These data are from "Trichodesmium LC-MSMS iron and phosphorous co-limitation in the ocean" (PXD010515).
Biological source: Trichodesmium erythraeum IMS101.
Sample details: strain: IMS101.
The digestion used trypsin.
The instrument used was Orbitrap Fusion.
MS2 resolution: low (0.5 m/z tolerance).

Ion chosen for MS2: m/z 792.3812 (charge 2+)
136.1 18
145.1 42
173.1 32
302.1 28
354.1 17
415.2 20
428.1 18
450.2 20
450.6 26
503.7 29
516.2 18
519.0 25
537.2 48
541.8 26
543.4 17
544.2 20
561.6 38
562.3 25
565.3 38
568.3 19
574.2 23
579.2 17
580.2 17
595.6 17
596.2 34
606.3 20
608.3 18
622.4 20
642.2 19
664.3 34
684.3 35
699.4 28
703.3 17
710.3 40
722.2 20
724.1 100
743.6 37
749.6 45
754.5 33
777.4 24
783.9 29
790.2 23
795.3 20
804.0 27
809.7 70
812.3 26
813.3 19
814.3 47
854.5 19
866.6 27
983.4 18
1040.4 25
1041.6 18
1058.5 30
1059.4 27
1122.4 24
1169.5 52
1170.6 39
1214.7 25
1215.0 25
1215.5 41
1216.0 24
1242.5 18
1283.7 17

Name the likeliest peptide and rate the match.
TAELENNQFSTTTK
Chance of being right: 0.99

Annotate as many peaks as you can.
145.1 -> a2; 173.1 -> b2; 302.1 -> b3; 415.2 -> b4; 450.2 -> y4; 516.2 -> a5; 537.2 -> y5; 544.2 -> b5; 684.3 -> y6; 812.3 -> y7; 1040.4 -> y9; 1041.6 -> y9 M+1; 1169.5 -> y10; 1170.6 -> y10 M+1

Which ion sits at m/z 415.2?
m/z 415.2 is identified as b4, representing the first 4 residues (TAEL), charge 1+.

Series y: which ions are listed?
y4, y5, y6, y7, y9 and y10.

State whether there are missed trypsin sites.
None present.

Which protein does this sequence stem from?
Carbohydrate-selective porin OprB (Tery_0838, Q117S3), residues 169 to 182.